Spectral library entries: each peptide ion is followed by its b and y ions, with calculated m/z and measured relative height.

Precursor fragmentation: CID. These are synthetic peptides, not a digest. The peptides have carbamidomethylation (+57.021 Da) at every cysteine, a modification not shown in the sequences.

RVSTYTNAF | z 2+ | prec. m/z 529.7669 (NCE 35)
166.09 18 y1
237.12 11 y2
256.18 1 b2
343.21 2 b3
351.17 3 y3
411.71 6 b7 2+
444.26 5 b4
447.23 100 b8 2+
452.21 11 y4
607.32 18 b5
615.28 2 y5
708.37 9 b6
716.33 2 y6
822.41 21 b7
893.45 42 b8

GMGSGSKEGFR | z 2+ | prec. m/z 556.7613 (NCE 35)
175.12 5 y1
189.07 4 b2
246.09 3 b3
322.19 2 y2
333.12 2 b4
362.19 2 y6 2+
379.21 25 y3
390.70 8 y7 2+
434.22 20 y8 2+
462.73 100 y9 2+
477.18 2 b6
508.25 24 y4
528.25 21 y10 2+
605.27 4 b7
636.35 13 y5
723.38 12 y6
734.31 13 b8
780.40 27 y7
791.34 2 b9
867.43 9 y8
924.45 36 y9
938.40 8 b10

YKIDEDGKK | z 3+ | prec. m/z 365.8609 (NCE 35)
147.11 8 y1
166.62 55 y3 2+
224.13 30 y4 2+
260.64 7 b4 2+
275.21 11 y2
288.65 31 y5 2+
292.17 29 b2
325.16 6 b5 2+
332.23 21 y3
346.17 13 y6 2+
382.68 10 b6 2+
402.71 100 y7 2+
405.25 7 b3
447.26 15 y4
466.76 44 y8 2+
475.23 11 b8 2+
520.28 39 b4
576.30 7 y5
649.32 11 b5
691.33 10 y6
764.35 17 b6

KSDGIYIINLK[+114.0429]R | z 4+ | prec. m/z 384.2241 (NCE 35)
175.12 4 y1
251.14 8 b5 2+
253.16 3 y5 3+
265.67 1 y3 2+
290.86 14 y6 3+
322.70 9 y4 2+
331.16 1 b3
332.67 13 b6 2+
345.21 100 y7 3+
379.24 2 y5 2+
388.18 11 b4
389.21 4 b7 2+
417.26 5 y2
435.78 54 y6 2+
440.25 2 y10 3+
445.75 3 b8 2+
453.93 1 b11 3+
501.27 46 b5
517.31 81 y7 2+
530.34 8 y3
559.32 3 b10 2+
644.38 7 y4
664.33 11 b6
757.47 2 y5
777.41 2 b7

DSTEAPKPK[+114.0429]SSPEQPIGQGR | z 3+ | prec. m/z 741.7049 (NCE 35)
232.14 2 y2
314.18 2 y6 2+
417.22 10 y4
433.16 3 b4
491.26 21 y9 2+
504.19 9 b5
530.30 3 y5
534.77 5 b9 2+
578.29 2 b10 2+
621.80 2 b11 2+
627.36 68 y6
670.33 2 b12 2+
747.89 7 y13 2+
755.42 10 y7
798.88 14 b14 2+
811.93 5 y14 2+
847.41 1 b15 2+
860.46 100 y15 2+
884.46 4 y8
895.98 20 y16 2+
903.95 4 b16 2+
960.50 16 y17 2+
981.51 18 y9
996.49 4 b18 2+
1011.02 8 y18 2+
1068.53 5 b9
1155.56 5 b10
1242.60 8 b11
1468.69 1 b13

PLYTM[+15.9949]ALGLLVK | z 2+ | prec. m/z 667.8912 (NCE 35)
211.14 18 b2
246.18 10 y2
321.73 4 y6 2+
357.25 24 y7 2+
359.27 23 y3
374.21 23 b3
430.77 3 y8 2+
472.35 17 y4
475.26 11 b4
481.29 12 y9 2+
529.37 57 y5
562.82 27 y10 2+
619.36 41 y11 2+
622.29 30 b5
642.45 53 y6
693.33 9 b6
713.49 30 y7
806.41 21 b7
860.53 29 y8
863.43 15 b8
961.58 60 y9
976.52 31 b9
1089.60 25 b10
1124.64 100 y10
1188.67 31 b11
1237.72 9 y11

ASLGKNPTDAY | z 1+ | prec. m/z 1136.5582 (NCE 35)
329.18 1 b4
457.28 12 b5
566.25 14 y5
571.32 61 b6
668.37 3 b7
680.29 16 y6
769.42 9 b8
808.38 8 y7
865.41 21 y8
884.45 79 b9
955.48 100 b10
978.49 19 y9
1065.52 3 y10

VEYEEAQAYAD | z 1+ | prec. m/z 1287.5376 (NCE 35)
521.22 1 b4
567.24 1 y5
638.28 1 y6
721.30 9 b6
767.32 4 y7
849.36 11 b7
896.36 1 y8
920.40 55 b8
1059.43 4 y9
1083.46 100 b9
1154.50 100 b10

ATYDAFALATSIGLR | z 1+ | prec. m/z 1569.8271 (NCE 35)
717.43 1 y7
830.51 1 y8
901.55 2 y9
1048.61 2 y10
1119.65 100 y11
1234.68 3 y12
1397.74 2 y13